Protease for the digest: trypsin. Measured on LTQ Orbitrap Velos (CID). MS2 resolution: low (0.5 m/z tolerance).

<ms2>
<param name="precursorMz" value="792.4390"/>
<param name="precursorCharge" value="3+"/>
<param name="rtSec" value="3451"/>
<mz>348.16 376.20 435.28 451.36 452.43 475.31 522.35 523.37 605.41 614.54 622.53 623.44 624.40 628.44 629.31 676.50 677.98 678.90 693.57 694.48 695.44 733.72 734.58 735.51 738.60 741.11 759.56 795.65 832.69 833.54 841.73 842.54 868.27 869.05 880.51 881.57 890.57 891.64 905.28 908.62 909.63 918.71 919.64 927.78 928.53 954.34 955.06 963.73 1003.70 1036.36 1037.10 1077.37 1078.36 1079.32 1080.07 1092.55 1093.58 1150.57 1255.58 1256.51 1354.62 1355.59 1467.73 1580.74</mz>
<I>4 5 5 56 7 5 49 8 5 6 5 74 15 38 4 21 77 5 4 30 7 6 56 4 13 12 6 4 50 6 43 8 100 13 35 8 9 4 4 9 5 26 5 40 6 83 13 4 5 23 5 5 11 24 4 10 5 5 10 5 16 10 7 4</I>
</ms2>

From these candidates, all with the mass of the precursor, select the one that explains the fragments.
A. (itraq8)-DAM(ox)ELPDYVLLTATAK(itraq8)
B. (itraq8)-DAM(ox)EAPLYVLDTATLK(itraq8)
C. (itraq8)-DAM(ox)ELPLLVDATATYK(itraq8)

A ((itraq8)-DAM(ox)ELPDYVLLTATAK(itraq8)). Tally of matched b and y ions: 14 for A, 2 for B and 4 for C.

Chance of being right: 99%
Labelled peaks:
- 451.36: y1
- 452.43: y1 isotope
- 522.35: y2
- 523.37: y2 isotope
- 605.41: y3-18
- 623.44: y3
- 624.40: y3 isotope
- 628.44: b8^2
- 676.50: y4-18
- 677.98: b9^2
- 694.48: y4
- 695.44: y4 isotope
- 734.58: b10^2
- 795.65: y5
- 832.69: b12-18^2
- 841.73: b12^2
- 868.27: b13-18^2
- 880.51: b5
- 881.57: b5 isotope
- 890.57: y6-18
- 908.62: y6
- 909.63: y6 isotope
- 918.71: b14-18^2
- 927.78: b14^2
- 954.34: b15-18^2
- 1003.70: y7-18
- 1092.55: b7
- 1093.58: b7 isotope
- 1255.58: b8
- 1256.51: b8 isotope
- 1354.62: b9
- 1355.59: b9 isotope
- 1467.73: b10
- 1580.74: b11